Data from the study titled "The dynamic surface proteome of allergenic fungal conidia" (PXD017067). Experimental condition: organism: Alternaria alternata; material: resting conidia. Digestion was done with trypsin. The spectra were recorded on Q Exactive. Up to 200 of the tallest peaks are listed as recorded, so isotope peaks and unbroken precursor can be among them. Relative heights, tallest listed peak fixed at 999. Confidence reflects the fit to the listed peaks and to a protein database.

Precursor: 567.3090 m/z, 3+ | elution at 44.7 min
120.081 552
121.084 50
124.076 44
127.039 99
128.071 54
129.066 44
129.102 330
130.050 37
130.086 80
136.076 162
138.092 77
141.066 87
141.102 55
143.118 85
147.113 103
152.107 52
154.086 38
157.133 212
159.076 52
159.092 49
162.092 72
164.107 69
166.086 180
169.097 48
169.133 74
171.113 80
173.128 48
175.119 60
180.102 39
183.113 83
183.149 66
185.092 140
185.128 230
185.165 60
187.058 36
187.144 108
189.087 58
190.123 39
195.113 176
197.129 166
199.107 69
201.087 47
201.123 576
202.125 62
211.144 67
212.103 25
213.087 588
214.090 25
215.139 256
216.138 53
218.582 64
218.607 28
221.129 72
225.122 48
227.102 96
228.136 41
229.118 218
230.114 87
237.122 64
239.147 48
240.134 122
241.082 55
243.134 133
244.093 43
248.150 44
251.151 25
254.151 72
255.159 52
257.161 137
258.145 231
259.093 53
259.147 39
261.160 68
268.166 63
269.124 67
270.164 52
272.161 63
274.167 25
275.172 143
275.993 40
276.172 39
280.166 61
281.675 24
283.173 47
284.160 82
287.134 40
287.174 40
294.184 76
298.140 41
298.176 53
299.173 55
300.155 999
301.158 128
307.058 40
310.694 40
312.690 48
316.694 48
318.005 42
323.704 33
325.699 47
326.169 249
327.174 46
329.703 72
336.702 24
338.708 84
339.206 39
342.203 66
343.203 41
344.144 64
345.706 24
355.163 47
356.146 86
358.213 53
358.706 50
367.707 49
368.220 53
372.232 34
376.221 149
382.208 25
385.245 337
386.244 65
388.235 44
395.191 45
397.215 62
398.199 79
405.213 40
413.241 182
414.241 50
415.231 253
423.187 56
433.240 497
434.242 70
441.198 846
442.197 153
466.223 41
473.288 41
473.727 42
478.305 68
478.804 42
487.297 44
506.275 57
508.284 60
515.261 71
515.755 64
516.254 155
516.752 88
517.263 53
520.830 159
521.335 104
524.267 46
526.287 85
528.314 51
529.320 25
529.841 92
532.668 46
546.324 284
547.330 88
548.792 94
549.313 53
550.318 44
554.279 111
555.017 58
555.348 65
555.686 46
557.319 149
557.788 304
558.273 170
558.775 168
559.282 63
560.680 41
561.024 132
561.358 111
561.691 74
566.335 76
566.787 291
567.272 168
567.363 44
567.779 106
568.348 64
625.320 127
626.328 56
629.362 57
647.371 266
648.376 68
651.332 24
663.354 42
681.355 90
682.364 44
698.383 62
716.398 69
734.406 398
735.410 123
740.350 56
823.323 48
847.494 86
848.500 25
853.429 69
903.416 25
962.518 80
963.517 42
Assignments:
ion	m/z
b_3	300.155
int DIPD	441.198
y_4	433.240
y_7	734.406
a_4	385.245
y_1-H2O	129.102
y_5	546.324
y_6	647.371
y_4-H2O	415.231
int DIP	326.169
y_2-NH3	258.145
b_2	185.128
a_2	157.133
b_4	413.241
int DIPD 13C	442.197
y_3	376.221
y_2	275.172
y_2-H2O	257.161
b_3 13C	301.158
b_6	625.320
y_7 13C	735.410
int PDIDL	554.279
y_1	147.113
y_5 13C	547.330
y_8	847.494
y_9	962.518
y_1-NH3	130.086
y_2++	138.092
y_4 13C	434.242
b_8	853.429
y_7-H2O	716.398
y_6 13C	648.376
int GTQ-H2O	269.124
int IDL	342.203
a_4 13C	386.244
int DID	344.144
a_3	272.161
y_6-H2O	629.362
b_6 13C	626.328
y_3-H2O	358.213
y_5-H2O	528.314
b_4 13C	414.241
y_7-H2O++	358.706
y_7++	367.707
int DIP 13C	327.174
y_9 13C	963.517
int GTQ	287.134
y_2-NH3 13C	259.147
y_3-NH3++	180.102
y_8 13C	848.500
y_5-H2O 13C	529.320
Candidate peptides:
- IADIPDIDLSTIGTQK, 0.99
Chemical formula: C74H126N18O27
Error: +0.7 ppm
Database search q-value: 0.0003
Protein match: Phosphoglucomutase (AA0117_g12174, A0A177DAP4)
Precursor neutral mass: 1698.905 Da
Residues whose order the peaks leave open: I1-A2, P5-D6